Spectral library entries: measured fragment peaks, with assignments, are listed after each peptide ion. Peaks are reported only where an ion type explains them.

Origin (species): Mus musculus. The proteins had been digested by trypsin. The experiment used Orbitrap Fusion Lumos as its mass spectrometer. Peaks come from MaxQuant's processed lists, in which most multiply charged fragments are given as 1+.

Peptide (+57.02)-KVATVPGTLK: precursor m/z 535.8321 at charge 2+
147.113:1868 y1
155.082:262 int. PG
186.124:5514 b1
242.187:962 y2-H2O
257.197:714 a2
260.197:579 y2
285.193:703 b2
356.229:257 b3
361.242:268 y3
369.213:627 int. ATVP
497.311:846 y5-H2O
515.320:8499 y5
526.828:353 precursor-H2O(2+)
527.316:439 precursor-NH3(2+)
556.344:581 b5
614.387:574 y6
710.417:232 b7
715.433:1196 y7
768.460:727 y8-H2O
786.471:10000 y8
793.453:231 b8-H2O
811.467:252 b8
867.525:384 y9-H2O
885.539:4900 y9
Confidence in the match: 0.85
Not ruled out: K(+57.02)VATVPGTLK: 0.05

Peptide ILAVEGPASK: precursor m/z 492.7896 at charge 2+
127.087:114 int. GP-CO
129.102:375 y1-H2O
130.086:170 y1-NH3
143.118:649 int. AV-CO
147.113:304 y1
155.082:238 int. GP
157.134:256 int. LA-CO
171.113:376 int. AV
185.129:372 int. LA
199.181:5908 a2
201.124:127 int. VE-CO
216.135:192 y2-H2O
226.119:190 int. GPA
227.176:3135 b2
229.120:103 int. VE
234.145:622 y2
284.197:147 int. LAV
298.213:1191 b3
300.156:138 int. AVE
313.151:239 int. GPAS
355.162:222 int. EGPA
357.179:133 int. AVEG
384.226:145 y4-H2O
402.236:1599 y4
441.247:316 y5-H2O
459.258:3652 y5
570.289:991 y6-H2O
588.300:3386 y6
687.368:2881 y7
740.395:347 y8-H2O
758.405:10000 y8
871.487:2383 y9
Confidence in the match: 0.99

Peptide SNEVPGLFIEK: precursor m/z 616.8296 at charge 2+
120.081:523 immonium F
129.102:804 y1-H2O
130.086:223 y1-NH3
147.113:771 y1
155.081:344 int. PG
169.134:789 int. VP-CO
174.087:222 a2
185.056:871 b2-NH3
197.128:858 int. VP
202.082:4341 b2
226.082:347 int. NE-H2O
244.093:679 int. NE
261.158:354 int. LF
268.166:1141 int. PGL
276.155:645 y2
303.131:440 a3
314.099:2028 b3-NH3
331.126:4741 b3
389.240:508 y3
390.201:253 int. FIE
402.237:591 y7(2+)
413.166:364 b4-NH3
415.234:2321 int. PGLF
430.192:237 b4
528.320:1021 int. PGLFI
536.307:660 y4
649.395:407 y5
657.361:752 int. PGLFIE
706.420:547 y6
803.468:10000 y7
902.536:937 y8
Confidence in the match: 0.99